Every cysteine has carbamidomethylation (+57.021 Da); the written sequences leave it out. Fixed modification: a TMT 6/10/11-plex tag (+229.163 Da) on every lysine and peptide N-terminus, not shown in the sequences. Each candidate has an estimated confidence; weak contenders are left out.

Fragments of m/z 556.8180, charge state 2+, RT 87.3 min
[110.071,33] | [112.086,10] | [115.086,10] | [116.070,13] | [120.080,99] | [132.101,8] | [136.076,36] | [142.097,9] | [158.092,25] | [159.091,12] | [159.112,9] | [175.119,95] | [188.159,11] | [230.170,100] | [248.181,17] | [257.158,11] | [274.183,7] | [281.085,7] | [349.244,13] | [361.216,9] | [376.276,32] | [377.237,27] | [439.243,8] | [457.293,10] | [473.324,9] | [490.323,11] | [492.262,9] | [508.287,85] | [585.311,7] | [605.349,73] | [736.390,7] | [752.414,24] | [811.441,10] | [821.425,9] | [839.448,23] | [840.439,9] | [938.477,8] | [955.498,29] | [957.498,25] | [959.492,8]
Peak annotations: imm(R-17) at 112.09; imm(F) at 120.08; y1-17 at 158.09; y1 at 175.12; intact tag at 230.17; y2-17 at 257.16; y2 at 274.18; a1 at 349.24; y3 at 361.22; b1 at 377.24; b2 at 490.32; y4 at 508.29; b3 at 605.35; y6 at 736.39; b4 at 752.41; b5-18 at 821.43; b5 at 839.45
Candidate peptides: {"FLDFSVR": 0.99}
Mods: only the fixed ones
Calculated mass: 1111.6229 Da
Error: -1.3 ppm
Bonds covered: 6 of 6
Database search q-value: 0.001
Observed mass: 1111.621 Da

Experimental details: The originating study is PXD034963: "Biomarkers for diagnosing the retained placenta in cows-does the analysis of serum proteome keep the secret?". The analysed material came from Bos taurus. Sample conditions: material: serum; time: 12-24 h after calving; mixed groups: retained placenta and physiologic puerperium samples plus pooled internal standard. Digestion protease: trypsin. The mass spectrometer used for acquisition was Q Exactive.